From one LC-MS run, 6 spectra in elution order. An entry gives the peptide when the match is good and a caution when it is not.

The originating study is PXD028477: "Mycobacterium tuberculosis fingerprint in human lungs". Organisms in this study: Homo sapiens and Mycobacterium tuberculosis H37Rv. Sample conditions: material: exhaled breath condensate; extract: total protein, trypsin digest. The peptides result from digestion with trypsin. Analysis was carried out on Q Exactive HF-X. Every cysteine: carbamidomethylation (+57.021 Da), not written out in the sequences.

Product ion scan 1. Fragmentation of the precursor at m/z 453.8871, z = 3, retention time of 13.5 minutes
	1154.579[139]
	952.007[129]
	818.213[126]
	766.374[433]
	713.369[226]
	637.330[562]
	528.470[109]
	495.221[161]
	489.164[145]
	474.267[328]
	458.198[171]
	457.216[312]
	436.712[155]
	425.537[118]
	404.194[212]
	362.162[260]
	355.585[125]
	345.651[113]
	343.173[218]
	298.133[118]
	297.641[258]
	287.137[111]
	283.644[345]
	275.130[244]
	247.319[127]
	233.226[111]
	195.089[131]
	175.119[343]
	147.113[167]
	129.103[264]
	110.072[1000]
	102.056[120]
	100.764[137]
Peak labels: [(175.119, "y1+ +R"), (474.267, "y4+ +AVE"), (637.330, "y5+ +Y"), (766.374, "y6+ +E"), (343.173, "b3+ +RAD"), (457.216, "b4+ +N"), (297.641, "b5++ +H"), (362.162, "b6++ +E"), (287.137, "y2-NH3+"), (102.056, "E immonium"), (110.072, "H immonium")]
Sequence: RADNHEYAVER, high, 90%
Mass error: +5.0 ppm
Protein's organism: Mycobacterium tuberculosis
Residues the ladder does not order: R1-D3, A8-E10

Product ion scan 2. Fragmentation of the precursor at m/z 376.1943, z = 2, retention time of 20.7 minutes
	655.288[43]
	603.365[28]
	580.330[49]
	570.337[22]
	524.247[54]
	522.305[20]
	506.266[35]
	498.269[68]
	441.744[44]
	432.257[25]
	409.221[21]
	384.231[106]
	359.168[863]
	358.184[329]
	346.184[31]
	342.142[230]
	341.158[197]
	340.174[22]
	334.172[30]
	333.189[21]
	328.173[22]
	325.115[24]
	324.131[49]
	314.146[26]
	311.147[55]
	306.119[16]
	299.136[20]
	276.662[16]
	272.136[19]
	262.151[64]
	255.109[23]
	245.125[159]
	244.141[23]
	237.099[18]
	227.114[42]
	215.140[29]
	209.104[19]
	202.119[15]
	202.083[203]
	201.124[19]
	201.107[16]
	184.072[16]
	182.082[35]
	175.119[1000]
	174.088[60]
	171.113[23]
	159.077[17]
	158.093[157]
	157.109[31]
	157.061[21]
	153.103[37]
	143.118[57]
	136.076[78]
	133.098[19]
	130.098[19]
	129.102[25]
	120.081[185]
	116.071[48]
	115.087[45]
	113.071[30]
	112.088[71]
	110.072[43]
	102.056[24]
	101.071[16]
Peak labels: no assignments
Sequence: no confident match

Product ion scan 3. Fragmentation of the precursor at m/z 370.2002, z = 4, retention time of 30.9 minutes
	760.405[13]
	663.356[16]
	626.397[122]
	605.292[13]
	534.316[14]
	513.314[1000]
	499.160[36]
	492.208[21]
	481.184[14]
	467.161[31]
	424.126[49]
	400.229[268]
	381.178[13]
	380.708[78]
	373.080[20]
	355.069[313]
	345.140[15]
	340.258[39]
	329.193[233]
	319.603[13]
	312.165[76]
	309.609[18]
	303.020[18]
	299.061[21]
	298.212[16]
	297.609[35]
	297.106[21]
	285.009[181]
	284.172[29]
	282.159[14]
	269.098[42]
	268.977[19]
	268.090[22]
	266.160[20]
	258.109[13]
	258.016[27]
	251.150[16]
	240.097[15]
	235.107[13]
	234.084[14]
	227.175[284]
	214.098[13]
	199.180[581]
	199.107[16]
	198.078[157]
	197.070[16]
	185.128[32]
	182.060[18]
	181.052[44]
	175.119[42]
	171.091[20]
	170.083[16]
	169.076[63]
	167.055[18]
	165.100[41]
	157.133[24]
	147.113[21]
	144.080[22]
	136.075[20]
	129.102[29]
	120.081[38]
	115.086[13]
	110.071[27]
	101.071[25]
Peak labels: [(147.113, "y1+ +K"), (284.172, "y2+ +H"), (534.316, "y4+ +HL"), (663.356, "y5+ +E"), (760.405, "y6+ +P"), (380.708, "y6++"), (235.107, "b2+ +FS"), (492.208, "b4+ +EQ"), (605.292, "b5+ +L"), (129.102, "y1-H2O+"), (266.160, "y2-H2O+"), (101.071, "Q immonium"), (110.071, "H immonium"), (120.081, "F immonium")]
Sequence: FSEQLLPEHLHK, high, 90%
Mass error: -0.6 ppm
Protein's organism: Mycobacterium tuberculosis
Residues the ladder does not order: F1-S2, E3-Q4, H9-L10

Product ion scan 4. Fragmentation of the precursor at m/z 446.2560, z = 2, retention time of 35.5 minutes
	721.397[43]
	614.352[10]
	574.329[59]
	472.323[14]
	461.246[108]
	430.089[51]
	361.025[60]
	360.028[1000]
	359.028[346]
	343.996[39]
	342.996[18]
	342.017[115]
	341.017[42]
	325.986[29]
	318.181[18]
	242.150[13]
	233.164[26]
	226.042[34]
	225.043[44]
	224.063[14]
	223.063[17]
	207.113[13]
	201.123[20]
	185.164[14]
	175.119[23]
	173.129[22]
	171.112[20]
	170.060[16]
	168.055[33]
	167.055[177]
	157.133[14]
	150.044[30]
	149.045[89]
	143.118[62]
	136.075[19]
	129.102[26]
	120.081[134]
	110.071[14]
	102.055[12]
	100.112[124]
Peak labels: [(175.119, "y1+ +R"), (461.246, "y4+ +GQT"), (574.329, "y5+ +L"), (721.397, "y6+ +F"), (171.112, "b2+ +GL"), (318.181, "b3+ +F"), (143.118, "a2+"), (120.081, "F immonium")]
Sequence: GLFLGQTR, low, 60%

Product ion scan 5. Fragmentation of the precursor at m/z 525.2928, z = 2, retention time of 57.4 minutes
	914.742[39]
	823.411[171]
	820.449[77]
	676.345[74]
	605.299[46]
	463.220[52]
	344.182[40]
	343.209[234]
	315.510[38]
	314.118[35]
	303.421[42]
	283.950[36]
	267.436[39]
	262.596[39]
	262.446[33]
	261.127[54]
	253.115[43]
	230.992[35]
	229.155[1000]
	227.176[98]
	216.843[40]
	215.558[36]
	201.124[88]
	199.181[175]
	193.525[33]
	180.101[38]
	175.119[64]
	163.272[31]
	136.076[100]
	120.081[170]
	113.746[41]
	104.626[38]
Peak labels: [(175.119, "y1+ +R"), (343.209, "y3+ +PA"), (605.299, "y5+ +FD"), (676.345, "y6+ +A"), (823.411, "y7+ +F"), (227.176, "b2+ +IL"), (199.181, "a2+"), (120.081, "F immonium")]
Sequence: ILFAFDPAR, high, 90%
Mass error: +0.5 ppm
Residues the ladder does not order: F5-D6, P7-A8

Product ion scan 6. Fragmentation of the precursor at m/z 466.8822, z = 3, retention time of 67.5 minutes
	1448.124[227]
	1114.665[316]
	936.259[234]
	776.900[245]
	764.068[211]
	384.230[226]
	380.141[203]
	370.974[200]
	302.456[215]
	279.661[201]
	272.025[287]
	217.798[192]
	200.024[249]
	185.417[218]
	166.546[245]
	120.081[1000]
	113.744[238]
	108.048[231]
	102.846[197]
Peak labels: no assignments
Sequence: not identified